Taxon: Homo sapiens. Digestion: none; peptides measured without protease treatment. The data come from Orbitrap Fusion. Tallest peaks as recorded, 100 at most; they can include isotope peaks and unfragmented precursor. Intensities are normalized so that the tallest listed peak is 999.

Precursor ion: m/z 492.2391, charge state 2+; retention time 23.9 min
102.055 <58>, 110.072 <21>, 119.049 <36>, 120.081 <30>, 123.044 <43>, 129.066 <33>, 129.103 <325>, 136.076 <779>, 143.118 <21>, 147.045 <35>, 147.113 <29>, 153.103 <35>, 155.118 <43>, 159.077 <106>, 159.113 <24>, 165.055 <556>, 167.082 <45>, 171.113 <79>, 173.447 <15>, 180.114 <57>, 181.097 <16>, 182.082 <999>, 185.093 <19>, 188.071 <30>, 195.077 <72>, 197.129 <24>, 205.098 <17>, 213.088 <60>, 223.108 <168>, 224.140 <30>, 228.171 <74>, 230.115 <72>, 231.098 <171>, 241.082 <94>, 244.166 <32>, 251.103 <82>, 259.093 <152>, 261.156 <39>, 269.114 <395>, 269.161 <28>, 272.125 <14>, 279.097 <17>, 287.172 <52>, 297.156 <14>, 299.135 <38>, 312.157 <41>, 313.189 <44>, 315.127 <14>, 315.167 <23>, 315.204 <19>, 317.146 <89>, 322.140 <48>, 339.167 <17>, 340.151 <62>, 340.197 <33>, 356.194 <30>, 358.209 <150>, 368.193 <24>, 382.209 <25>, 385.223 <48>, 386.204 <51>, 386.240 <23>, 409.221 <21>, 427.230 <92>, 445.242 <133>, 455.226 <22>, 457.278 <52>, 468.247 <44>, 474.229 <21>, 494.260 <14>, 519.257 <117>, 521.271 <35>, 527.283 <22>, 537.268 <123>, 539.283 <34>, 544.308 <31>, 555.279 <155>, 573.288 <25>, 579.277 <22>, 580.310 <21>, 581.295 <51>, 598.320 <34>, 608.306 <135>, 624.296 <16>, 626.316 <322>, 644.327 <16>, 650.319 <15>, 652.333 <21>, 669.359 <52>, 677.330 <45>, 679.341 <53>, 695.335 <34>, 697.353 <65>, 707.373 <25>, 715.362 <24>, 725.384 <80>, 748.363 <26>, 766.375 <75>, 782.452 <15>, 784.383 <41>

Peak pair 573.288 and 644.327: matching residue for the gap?
Delta = 71.039; match: alanine (A) (residue mass 71.037).

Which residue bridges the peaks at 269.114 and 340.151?
The spacing comes out at 71.037. That corresponds to alanine (A), residue mass 71.037.

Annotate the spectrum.
182.082 [y1], 136.076 [immonium Y], 269.114 [y2], 626.316 [y6], 231.098 [a2], 555.279 [b5-H2O], 259.093 [b2], 358.209 [int(KSAA)], 608.306 [y6-H2O], 159.077 [int(SA)], 241.082 [b2-H2O], 317.146 [int(SAAS)], 251.103 [y2-H2O], 725.384 [y7], 228.171 [int(VK)], 230.115 [int(SAA)], 697.353 [b7-H2O], 340.151 [y3], 102.055 [a1], 287.172 [int(KSA)], 322.140 [y3-H2O], 468.247 [b4-H2O], 784.383 [b8-H2O], 269.161 [int(KSA-H2O)], 573.288 [b5], 707.373 [y7-H2O], 715.362 [b7], 386.240 [int(VKSA)], 315.204 [int(VKS)], 644.327 [b6]

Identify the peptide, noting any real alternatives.
* EEVKSAASY - 0.99

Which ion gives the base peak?
That's y1 at m/z 182.082, in other words the last residue (Y), charge 1+.

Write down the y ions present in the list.
y1, y2, y3, y6 and y7.

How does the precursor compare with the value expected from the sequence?
Error in ppm: +3.0 (calculated m/z 492.2376).